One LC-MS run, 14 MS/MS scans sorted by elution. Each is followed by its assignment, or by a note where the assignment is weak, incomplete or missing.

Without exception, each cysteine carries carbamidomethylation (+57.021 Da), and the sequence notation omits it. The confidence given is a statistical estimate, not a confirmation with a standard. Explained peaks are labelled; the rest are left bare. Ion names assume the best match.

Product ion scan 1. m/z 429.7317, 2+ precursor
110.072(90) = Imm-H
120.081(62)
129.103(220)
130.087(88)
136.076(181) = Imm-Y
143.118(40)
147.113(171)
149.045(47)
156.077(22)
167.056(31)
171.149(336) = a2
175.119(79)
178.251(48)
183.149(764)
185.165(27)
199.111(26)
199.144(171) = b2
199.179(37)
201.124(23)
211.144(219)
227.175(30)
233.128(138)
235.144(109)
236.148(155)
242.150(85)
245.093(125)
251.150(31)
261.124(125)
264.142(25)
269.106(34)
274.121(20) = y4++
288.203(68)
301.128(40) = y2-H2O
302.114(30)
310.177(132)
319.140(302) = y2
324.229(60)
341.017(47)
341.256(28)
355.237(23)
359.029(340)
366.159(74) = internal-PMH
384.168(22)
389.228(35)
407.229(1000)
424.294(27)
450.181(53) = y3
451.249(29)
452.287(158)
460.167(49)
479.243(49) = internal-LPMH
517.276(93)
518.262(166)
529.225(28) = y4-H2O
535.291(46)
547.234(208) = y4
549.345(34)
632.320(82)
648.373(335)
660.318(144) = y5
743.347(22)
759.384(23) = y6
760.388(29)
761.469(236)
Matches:
#1 VVLPMHY (high)

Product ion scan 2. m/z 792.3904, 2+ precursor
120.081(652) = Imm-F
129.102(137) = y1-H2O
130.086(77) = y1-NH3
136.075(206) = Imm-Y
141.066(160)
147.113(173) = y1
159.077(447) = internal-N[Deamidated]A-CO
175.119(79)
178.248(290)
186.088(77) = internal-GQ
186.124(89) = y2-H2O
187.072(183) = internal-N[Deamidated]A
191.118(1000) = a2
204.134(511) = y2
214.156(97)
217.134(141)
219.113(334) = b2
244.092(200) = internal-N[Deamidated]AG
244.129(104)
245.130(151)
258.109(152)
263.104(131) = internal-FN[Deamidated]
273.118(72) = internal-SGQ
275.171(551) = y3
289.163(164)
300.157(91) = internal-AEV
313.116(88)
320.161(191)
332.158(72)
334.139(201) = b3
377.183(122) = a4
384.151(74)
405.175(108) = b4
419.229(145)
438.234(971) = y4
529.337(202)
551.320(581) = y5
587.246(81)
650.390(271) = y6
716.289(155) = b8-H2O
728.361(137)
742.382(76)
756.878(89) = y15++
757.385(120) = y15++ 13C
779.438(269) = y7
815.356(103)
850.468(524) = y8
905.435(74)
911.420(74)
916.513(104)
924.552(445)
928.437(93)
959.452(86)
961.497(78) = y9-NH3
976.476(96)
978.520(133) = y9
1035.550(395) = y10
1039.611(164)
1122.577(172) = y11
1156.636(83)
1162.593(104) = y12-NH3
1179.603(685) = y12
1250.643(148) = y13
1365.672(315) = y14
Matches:
#1 AFN[Deamidated]AGSGQAEVIYAGK (high)

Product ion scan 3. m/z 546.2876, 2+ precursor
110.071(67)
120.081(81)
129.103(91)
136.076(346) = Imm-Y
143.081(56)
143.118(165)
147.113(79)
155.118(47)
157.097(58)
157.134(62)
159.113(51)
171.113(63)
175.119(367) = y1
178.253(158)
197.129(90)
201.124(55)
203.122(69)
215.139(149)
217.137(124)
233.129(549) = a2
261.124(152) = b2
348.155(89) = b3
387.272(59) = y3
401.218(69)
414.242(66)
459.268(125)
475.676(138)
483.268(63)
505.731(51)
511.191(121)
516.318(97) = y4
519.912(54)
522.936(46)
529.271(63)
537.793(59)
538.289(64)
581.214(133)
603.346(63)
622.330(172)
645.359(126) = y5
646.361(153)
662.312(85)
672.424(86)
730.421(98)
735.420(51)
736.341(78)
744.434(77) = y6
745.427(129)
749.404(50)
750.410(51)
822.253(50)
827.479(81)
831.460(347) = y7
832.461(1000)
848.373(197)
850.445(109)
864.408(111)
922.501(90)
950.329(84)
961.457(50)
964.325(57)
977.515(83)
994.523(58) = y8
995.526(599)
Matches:
#1 PYSVEELVR (high)

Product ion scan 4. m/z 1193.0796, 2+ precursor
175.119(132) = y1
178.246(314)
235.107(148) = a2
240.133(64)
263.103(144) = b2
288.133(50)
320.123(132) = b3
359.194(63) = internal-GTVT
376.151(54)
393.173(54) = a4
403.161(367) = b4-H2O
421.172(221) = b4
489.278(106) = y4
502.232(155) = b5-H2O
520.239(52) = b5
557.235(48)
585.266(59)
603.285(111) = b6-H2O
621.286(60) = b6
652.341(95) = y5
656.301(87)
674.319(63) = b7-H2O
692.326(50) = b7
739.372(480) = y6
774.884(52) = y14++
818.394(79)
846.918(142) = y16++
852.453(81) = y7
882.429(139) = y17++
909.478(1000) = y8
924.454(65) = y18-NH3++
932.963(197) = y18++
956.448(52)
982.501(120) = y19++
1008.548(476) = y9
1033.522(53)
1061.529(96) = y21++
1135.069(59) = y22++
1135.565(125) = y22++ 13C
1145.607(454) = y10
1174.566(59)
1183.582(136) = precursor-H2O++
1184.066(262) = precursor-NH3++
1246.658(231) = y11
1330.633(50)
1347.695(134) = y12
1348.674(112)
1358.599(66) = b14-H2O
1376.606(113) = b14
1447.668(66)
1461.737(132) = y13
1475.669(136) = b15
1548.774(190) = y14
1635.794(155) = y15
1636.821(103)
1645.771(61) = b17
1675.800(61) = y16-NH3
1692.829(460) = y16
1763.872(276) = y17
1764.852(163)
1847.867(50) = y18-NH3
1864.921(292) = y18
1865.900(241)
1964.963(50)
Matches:
#1 DFGTVTAGSSNTTHVGISYNSLR selected as M+1 (high)

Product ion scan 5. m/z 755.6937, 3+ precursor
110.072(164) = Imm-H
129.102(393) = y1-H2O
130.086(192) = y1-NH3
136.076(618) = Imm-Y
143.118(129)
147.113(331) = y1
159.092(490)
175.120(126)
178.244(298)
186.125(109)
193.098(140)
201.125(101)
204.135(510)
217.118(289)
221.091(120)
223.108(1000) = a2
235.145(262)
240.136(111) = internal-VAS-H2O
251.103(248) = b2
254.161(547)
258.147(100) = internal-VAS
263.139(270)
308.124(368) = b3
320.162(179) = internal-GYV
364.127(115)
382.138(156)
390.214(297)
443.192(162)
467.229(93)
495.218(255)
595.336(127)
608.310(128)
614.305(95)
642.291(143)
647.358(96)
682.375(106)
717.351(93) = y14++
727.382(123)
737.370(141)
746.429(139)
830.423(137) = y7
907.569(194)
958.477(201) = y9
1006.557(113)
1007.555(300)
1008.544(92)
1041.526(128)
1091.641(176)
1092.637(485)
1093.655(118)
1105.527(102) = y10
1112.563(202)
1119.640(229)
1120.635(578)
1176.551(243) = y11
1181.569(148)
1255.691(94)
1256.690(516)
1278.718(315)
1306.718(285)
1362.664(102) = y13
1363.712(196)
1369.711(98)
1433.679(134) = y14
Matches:
#1 SYGYVYVASVAM[Oxidation]GASHSQLMK (fairly high)

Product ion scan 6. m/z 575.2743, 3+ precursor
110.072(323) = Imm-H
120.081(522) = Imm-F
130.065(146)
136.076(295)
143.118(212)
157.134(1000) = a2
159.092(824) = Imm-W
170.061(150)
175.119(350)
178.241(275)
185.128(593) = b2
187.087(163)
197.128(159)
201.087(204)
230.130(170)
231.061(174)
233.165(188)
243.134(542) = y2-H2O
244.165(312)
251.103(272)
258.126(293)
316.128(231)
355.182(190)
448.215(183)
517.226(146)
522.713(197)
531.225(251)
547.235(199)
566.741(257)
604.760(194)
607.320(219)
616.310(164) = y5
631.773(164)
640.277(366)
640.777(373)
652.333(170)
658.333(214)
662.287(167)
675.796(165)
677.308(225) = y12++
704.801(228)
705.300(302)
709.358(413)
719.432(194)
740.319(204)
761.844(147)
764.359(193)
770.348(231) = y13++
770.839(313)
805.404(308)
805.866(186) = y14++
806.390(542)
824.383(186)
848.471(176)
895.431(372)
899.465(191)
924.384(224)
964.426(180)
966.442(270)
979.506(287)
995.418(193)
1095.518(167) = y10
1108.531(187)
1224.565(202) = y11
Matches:
#1 IAWEEAEHAAHFAEL (high)

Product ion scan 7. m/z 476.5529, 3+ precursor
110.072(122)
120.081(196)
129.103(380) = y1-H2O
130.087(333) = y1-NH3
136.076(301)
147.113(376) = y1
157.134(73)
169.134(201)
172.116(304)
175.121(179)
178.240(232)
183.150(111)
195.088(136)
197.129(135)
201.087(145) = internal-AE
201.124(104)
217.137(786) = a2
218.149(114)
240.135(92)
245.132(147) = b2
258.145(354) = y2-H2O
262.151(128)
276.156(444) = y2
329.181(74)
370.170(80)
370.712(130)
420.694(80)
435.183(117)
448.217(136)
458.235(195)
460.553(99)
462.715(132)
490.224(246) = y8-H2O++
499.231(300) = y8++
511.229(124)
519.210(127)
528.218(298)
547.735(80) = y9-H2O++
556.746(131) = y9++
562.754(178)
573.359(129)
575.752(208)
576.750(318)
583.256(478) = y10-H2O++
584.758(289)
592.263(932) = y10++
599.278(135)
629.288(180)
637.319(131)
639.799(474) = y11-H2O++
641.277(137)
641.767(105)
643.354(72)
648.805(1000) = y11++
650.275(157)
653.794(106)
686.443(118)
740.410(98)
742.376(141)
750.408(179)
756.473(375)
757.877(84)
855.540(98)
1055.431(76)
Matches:
#1 MLADILQEAEEK with a calcium ion in place of two protons (+37.947 Da); the site is not settled (fairly high)

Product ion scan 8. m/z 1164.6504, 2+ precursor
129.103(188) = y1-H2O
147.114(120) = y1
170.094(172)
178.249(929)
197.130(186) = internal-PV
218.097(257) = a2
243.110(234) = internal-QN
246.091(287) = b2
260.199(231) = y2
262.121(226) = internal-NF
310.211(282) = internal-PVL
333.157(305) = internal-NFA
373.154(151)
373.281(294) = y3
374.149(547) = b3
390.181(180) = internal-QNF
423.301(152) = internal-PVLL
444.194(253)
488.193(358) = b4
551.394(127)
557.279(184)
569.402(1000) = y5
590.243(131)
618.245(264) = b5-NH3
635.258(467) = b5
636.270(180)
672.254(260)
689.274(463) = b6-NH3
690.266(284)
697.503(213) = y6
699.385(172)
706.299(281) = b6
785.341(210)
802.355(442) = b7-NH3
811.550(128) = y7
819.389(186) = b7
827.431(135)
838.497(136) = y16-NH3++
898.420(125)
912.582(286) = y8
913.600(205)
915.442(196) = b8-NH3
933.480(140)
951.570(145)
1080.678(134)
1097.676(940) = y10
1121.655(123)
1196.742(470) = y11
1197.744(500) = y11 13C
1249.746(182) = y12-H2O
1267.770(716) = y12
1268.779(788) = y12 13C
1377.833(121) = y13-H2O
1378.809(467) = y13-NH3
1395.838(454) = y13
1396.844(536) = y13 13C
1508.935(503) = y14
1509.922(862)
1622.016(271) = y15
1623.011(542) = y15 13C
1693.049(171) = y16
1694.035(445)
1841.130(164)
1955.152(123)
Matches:
#1 NMQNFALLQAVGQTNKPVLLK selected as M+1 (high)

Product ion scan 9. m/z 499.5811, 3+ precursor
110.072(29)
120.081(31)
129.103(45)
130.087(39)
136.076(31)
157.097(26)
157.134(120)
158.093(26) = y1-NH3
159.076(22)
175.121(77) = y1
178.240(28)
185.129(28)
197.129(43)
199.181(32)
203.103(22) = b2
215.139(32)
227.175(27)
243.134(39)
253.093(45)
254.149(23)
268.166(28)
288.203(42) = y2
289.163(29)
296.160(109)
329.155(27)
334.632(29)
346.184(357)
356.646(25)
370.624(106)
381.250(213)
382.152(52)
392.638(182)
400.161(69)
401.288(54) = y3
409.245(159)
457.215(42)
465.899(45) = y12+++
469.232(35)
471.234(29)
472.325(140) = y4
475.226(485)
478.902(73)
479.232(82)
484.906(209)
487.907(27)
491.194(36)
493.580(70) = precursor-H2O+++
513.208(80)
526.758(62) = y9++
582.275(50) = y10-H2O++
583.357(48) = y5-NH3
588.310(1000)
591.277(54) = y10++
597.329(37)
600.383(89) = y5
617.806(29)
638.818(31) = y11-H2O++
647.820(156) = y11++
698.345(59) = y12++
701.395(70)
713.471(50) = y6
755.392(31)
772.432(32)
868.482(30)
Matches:
#1 TTLEGEDLQALLR + a calcium ion in place of two protons (+37.947 Da) (site open) (fairly high)

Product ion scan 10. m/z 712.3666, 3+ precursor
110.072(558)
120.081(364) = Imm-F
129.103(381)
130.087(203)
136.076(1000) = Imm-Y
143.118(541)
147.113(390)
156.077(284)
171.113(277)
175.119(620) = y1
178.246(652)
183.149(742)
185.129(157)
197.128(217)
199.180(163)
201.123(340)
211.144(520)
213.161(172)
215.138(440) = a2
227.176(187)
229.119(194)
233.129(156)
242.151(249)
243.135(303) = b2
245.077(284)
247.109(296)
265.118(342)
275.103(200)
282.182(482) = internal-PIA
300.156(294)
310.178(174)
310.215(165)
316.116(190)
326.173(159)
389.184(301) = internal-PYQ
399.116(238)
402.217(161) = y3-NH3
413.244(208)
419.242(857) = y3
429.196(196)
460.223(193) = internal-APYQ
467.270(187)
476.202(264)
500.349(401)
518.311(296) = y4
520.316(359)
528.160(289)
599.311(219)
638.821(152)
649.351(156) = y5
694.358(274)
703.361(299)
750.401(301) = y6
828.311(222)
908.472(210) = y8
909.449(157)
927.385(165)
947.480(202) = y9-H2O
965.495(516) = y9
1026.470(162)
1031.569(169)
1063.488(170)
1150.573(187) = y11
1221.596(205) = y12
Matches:
#1 ELPIAPYQAGQGGTTMVPFR selected as M+2 (high)

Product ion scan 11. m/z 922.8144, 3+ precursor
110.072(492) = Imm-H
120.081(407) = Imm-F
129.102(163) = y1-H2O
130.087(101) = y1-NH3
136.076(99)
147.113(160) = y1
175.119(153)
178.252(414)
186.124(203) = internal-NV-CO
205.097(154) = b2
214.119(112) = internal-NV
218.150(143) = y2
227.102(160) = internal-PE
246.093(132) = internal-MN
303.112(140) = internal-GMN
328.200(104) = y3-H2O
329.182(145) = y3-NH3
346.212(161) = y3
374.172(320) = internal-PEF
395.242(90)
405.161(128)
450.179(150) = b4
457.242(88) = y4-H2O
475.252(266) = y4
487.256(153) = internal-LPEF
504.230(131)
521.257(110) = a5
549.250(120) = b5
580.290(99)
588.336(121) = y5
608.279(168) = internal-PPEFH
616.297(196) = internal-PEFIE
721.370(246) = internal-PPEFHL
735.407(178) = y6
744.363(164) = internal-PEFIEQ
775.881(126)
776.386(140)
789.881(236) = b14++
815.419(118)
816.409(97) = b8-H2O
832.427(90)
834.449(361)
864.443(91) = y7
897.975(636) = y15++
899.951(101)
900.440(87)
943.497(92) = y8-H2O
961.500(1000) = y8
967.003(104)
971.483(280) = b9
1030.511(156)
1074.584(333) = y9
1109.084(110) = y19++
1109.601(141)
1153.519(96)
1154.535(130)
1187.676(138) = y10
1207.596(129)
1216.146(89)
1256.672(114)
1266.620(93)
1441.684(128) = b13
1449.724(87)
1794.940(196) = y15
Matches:
#1 FGMNVTLAHPPEFHLLPEFIEQAK selected as M+1 (high)

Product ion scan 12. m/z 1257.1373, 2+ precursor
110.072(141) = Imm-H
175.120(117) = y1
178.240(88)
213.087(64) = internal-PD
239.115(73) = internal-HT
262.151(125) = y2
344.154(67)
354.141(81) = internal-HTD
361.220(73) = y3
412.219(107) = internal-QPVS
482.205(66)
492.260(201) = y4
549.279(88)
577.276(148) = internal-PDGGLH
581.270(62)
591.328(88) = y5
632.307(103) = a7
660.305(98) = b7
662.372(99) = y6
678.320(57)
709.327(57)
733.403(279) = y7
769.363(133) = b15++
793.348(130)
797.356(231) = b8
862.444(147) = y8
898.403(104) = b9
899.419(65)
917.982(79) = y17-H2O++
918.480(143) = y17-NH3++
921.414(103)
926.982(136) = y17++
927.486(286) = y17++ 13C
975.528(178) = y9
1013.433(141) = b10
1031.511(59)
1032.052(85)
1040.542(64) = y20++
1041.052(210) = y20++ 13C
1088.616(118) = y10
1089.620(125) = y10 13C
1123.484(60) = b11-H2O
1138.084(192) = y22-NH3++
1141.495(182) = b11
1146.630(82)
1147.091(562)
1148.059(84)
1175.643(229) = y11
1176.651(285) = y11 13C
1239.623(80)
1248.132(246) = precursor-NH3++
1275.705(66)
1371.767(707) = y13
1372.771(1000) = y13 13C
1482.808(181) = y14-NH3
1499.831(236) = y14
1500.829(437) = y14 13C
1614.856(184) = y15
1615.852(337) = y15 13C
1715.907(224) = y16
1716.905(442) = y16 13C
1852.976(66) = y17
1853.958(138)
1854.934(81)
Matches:
#1 GYPDGGLHTDQPVSLLEAAVMVSR selected as M+1 (high)

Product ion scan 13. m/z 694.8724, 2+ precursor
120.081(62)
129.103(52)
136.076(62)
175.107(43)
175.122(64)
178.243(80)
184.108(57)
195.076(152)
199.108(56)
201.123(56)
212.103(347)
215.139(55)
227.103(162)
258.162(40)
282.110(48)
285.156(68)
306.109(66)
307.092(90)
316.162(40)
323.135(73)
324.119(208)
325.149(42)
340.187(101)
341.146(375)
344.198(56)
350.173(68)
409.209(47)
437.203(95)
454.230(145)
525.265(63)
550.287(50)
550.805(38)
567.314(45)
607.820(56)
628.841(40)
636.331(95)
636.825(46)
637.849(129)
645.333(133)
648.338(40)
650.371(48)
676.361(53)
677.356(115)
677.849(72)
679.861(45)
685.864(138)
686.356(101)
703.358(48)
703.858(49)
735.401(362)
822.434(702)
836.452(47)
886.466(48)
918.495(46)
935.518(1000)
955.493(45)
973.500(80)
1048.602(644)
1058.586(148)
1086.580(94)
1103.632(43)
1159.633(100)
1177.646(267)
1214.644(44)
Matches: no peptide assigned

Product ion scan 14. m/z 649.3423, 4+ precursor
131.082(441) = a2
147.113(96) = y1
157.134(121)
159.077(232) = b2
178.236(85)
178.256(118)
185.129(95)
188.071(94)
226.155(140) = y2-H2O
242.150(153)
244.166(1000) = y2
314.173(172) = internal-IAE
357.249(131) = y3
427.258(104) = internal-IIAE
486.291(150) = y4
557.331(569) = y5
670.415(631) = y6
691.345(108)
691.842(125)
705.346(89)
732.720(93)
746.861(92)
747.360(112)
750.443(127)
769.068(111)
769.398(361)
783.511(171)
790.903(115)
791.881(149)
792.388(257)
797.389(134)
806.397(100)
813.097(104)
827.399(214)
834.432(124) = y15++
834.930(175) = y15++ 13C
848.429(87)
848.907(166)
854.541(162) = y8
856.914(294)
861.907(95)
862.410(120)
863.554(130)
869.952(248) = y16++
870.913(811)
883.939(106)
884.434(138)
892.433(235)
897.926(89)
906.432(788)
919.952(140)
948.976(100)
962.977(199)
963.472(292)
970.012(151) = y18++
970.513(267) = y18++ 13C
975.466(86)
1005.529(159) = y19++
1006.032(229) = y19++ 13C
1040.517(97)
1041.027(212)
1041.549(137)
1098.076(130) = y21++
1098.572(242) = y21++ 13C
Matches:
#1 SALQNAASIASMLLTTEAIIAEIPK and a calcium ion in place of two protons (+37.947 Da), position not fixed by the fragments (fairly high)

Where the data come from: The specimen is from Moorella thermoacetica ATCC 39073. Conditions of this sample: strain: ATCC 39073. Digested with trypsin. The instrument in this experiment was Orbitrap Fusion Lumos; ions were fragmented by HCD.